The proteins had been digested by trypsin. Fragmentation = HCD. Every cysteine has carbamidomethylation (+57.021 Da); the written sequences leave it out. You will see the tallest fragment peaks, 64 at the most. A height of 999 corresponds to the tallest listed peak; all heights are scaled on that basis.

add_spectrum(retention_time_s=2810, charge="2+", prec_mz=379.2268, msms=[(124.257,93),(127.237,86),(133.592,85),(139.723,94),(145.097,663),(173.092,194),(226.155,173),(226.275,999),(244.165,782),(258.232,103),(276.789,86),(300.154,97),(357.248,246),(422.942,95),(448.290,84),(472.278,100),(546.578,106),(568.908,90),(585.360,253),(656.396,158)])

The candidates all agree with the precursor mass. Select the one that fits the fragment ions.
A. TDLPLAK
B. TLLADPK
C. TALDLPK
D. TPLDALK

Answer: C
The b and y ion matches total 1 for A, 2 for B, 6 for C and 1 for D.

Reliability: 0.99
Peak annotations: 244.165 = y2, 357.248 = y3, 472.278 = y4, 585.360 = y5, 656.396 = y6, 173.092 = b2, 226.155 = y2-H2O, 145.097 = a2, 300.154 = int. ALD